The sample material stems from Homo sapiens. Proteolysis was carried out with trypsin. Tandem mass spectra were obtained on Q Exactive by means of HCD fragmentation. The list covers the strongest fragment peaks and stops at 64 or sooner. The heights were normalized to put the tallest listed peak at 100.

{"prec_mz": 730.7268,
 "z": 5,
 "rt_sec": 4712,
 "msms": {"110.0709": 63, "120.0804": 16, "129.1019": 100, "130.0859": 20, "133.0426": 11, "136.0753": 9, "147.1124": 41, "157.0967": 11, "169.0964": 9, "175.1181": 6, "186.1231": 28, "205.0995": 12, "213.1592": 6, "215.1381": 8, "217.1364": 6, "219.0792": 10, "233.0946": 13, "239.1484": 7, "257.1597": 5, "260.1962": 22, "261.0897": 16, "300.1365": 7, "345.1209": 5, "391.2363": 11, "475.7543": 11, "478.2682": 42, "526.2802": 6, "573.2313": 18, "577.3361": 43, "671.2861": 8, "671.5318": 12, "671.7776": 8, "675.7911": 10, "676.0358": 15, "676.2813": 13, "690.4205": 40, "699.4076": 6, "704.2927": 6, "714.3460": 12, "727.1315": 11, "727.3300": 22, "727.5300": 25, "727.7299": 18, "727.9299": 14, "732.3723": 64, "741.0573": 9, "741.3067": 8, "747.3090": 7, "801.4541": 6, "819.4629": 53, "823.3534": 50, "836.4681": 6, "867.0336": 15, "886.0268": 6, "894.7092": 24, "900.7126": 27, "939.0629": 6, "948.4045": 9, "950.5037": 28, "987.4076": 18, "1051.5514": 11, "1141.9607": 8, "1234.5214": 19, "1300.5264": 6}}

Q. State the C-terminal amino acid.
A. K, that is, lysine.

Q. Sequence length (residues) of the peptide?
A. Residues: 32.

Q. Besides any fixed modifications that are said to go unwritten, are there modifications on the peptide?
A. Yes, as follows: carbamidomethylation on C9, carbamidomethylation on C12 and carbamidomethylation on C20.

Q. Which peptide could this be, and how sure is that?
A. GKAESLIHC[Carbamidomethyl]SQC[Carbamidomethyl]ENSGHPSC[Carbamidomethyl]LDMTMELVSMIK 0.99

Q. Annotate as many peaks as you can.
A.
- imm. H, 110.0709
- b3-H2O++, 120.0804
- y1-H2O, 129.1019
- y1-NH3, 130.0859
- imm. C(cam), 133.0426
- y1, 147.1124
- b2-NH3, 169.0964
- b2, 186.1231
- internal-MT-CO, 205.0995
- internal-LV, 213.1592
- internal-SM, 219.0792
- internal-MT, 233.0946
- b3-H2O, 239.1484
- b3, 257.1597
- y2, 260.1962
- internal-ME, 261.0897
- internal-PSC[Carbamidomethyl], 345.1209
- y3, 391.2363
- y8++, 475.7543
- y4, 478.2682
- y9++, 526.2802
- internal-PSC[Carbamidomethyl]LD, 573.2313
- y5, 577.3361
- y6, 690.4205
- b7, 699.4076
- precursor-H2O^5, 727.1315
- precursor-NH3^5, 727.3300
- precursor-NH3^5 isotope, 727.5300
- precursor-NH3^5 2nd isotope, 727.7299
- precursor-NH3^5 3rd isotope, 727.9299
- b20+++, 747.3090
- y7-H2O, 801.4541
- y7, 819.4629
- b22+++, 823.3534
- b8, 836.4681
- b23+++, 867.0336
- b24+++, 900.7126
- b17++, 948.4045
- y8, 950.5037
- b26+++, 987.4076
- y9, 1051.5514
- b22++, 1234.5214

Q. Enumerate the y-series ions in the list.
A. y1, y2, y3, y4, y5, y6, y7, y8 and y9.

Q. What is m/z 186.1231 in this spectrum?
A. m/z 186.1231 is assigned as b2, that is, the first 2 residues (GK), charge 1+.

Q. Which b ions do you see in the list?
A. b2, b3, b7, b8, b17, b20, b22, b23, b24 and b26.

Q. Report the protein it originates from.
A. PHD finger protein 10 (PHF10, Q8WUB8), residues 393 to 424.